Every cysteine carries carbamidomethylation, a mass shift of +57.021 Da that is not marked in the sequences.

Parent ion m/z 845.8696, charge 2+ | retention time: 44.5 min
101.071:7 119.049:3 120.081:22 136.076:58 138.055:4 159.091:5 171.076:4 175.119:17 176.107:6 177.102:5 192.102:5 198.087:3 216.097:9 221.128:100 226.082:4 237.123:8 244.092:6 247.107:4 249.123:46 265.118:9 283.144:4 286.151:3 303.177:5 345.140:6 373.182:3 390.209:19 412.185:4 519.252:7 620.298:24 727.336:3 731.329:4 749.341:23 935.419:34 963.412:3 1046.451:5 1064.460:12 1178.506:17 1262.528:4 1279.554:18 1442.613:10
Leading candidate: TFYTNEWETESQR
Reliability: 0.99
Chemical formula: C74H103N19O27; Calculated mass: 1689.7271 Da; Precursor mass error: -1.4 ppm; Share of listed intensity explained: 93%; Backbone bonds with an ion: 11 of 12; Protein: Plasma kallikrein (Klkb1, P26262); Observed mass: 1689.725 Da; Stretches of unproven order: T1-F2
Ions assigned:
101.071  immonium Q
120.081  immonium F
136.076  immonium Y
159.091  immonium W
175.119  y1
198.087  internal TN-H2O
216.097  internal TN
221.128  a2
226.082  internal NE-H2O
237.123  internal YT-CO
244.092  internal NE
247.107  internal YT-H2O
249.123  b2
265.118  internal YT
286.151  y2-NH3
303.177  y2
345.140  internal TNE
373.182  y3-NH3
390.209  y3
412.185  b3
519.252  y4
620.298  y5
731.329  y6-H2O
749.341  y6
935.419  y7
1046.451  y8-H2O
1064.460  y8
1178.506  y9
1262.528  y10-NH3
1279.554  y10
1442.613  y11

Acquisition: The sample is from Mus musculus. Conditions of this sample: strain: CD1; material: plasma; extract: heparin-bound fraction; health: normal pancreas. Digestion of the proteins employed trypsin. The mass spectrometer used for acquisition was Q Exactive.